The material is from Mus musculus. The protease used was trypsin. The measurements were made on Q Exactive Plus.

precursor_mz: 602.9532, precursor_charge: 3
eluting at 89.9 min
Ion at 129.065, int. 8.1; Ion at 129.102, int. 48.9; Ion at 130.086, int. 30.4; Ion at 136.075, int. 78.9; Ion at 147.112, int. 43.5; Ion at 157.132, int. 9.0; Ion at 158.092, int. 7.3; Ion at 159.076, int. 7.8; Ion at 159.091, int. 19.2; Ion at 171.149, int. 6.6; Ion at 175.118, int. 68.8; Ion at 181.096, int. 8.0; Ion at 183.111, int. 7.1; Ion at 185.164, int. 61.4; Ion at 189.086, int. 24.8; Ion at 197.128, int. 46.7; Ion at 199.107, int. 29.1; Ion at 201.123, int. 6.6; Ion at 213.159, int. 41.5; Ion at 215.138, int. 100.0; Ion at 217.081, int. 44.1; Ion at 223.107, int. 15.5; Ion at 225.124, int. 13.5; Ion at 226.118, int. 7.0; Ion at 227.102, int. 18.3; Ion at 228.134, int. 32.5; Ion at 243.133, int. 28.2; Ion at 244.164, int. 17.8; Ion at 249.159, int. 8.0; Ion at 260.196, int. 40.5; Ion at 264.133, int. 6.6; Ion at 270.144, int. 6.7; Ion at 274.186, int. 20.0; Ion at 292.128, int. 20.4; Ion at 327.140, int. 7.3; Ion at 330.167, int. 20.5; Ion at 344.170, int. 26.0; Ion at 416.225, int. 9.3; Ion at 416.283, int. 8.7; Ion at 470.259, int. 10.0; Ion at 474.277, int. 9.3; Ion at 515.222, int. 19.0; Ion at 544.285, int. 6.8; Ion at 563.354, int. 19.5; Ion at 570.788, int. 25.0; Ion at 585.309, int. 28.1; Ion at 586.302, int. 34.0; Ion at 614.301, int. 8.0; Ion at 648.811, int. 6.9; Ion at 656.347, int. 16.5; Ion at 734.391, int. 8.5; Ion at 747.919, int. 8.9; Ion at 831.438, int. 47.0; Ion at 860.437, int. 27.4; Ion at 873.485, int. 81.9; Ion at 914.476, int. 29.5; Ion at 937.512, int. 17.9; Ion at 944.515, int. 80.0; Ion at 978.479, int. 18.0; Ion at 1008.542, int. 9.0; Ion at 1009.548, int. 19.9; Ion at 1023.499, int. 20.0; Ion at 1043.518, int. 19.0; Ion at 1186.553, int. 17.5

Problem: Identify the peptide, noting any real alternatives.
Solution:
1) SEIYQYYGFSHTVGR (99%)

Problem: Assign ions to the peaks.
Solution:
Y immonium 136.075
y1-NH3+ 158.092
y1+ 175.118
a2+ 189.086
b2+ 217.081
int. GFS 292.128
b3+ 330.167
y11-H2O++ 648.811
y6+ 656.347
y8+ 860.437
y9+ 1023.499
y10+ 1186.553

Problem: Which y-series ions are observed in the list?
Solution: y1, y6, y8, y9 and y10.

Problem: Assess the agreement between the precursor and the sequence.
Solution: The mass error is +0.3 ppm, as the calculated m/z is 602.9530.

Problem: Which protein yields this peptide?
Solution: Transient receptor potential cation channel subfamily V member 4 (Trpv4, Q9EPK8), residues 802 to 816.